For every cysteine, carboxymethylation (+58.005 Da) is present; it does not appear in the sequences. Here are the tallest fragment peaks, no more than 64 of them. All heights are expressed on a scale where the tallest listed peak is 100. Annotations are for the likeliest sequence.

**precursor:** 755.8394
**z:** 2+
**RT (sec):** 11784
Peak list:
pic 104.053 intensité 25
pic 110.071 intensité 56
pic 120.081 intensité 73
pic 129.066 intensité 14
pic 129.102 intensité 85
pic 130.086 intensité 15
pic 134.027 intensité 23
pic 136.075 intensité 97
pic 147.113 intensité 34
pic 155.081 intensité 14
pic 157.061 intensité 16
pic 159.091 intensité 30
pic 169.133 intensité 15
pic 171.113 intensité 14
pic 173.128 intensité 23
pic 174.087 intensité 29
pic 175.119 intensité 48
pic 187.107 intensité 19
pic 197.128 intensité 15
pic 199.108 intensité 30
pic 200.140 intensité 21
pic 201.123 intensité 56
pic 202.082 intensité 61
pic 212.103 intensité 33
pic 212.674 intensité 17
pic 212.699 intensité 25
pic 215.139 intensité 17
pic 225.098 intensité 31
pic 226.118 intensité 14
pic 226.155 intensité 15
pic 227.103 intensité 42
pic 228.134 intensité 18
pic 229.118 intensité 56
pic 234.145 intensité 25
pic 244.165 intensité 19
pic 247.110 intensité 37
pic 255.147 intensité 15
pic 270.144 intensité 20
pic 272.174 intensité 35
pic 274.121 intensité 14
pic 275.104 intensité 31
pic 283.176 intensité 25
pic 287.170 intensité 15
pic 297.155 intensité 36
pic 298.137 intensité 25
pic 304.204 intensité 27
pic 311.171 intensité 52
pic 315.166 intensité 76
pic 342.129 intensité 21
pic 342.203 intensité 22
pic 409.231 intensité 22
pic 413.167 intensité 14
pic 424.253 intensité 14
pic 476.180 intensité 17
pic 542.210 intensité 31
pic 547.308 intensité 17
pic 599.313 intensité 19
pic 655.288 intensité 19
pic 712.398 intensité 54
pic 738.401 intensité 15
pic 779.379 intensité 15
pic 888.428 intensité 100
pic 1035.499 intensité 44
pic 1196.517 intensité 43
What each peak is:
- 120.08: Imm-F
- 129.10: y1-H2O
- 130.09: y1-NH3
- 147.11: y1
- 174.09: a2
- 202.08: b2
- 234.15: y2
- 287.17: a3
- 297.16: b3-H2O
- 298.14: b3-NH3
- 315.17: b3
- 342.13: PED internal
- 413.17: PEDA internal
- 476.18: b4
- 542.21: PEDAE internal
- 547.31: y5
- 655.29: PEDAEI internal
- 888.43: y8
- 1035.50: y9
- 1196.52: y10
Candidate: NSLCFPEDAEISK
Conf.: very high
Not ruled out: nothing close
Chemical formula: C64H99N15O25S; Monoisotopic mass: 1509.6657 Da; Protein match: Rho-associated protein kinase 2 (ROCK2, A0A8I3WZ25); Residues: 311-323; Observed mass: 1509.664 Da; Order not fixed by the main ion series: N1-S2, P6-D8, A9-I11

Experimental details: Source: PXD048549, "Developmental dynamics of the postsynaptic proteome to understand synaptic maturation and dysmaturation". The study's record names Callithrix jacchus and Mus musculus. Experimental condition: health: normal; time: adult; extract: postsynaptic density fraction. Protein cleavage by trypsin. Which instrument and fragmentation? Q Exactive HF-X and HCD.